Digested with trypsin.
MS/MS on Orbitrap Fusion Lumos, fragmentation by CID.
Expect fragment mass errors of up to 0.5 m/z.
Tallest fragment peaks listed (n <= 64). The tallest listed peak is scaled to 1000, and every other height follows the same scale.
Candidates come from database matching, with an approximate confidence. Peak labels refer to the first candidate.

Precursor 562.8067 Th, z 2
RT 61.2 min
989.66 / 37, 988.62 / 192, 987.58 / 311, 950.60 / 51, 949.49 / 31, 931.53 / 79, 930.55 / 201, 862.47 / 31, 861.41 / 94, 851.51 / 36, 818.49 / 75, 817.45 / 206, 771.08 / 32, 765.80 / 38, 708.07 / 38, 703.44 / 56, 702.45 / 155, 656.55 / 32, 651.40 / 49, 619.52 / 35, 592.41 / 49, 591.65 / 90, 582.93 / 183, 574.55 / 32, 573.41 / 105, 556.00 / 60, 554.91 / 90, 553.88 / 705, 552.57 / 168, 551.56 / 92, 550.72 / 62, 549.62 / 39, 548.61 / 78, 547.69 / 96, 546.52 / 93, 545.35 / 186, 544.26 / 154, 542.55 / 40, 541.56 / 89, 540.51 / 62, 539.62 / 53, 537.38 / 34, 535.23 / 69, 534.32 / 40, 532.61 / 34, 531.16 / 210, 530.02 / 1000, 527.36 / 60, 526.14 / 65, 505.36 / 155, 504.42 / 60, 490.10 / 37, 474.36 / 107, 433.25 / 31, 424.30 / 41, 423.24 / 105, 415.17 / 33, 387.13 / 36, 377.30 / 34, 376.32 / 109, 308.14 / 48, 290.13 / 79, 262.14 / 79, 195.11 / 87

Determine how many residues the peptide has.
Peptide length = 10 residues.

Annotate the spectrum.
ion	m/z
y4+	474.36
y5+ +V	573.41
y6+ +E	702.45
y7+ +D	817.45
y8+ +L	930.55
y9+ +G	987.58
b2+ +HG	195.11
b3+ +L	308.14
b4+ +D	423.24
b6+ +EV	651.40
b8+ +SL	851.51
b9+ +V	950.60
b3-H2O+	290.13
b5-H2O+	534.32
precursor-H2O++	553.88
b4+ iso1	424.30
y5+ iso1	574.55
y6+ iso1	703.44
y7+ iso1	818.49
y8+ iso1	931.53
y9+ iso1	988.62

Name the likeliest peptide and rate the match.
HGLDEVSLVR
Confidence: confident, 99%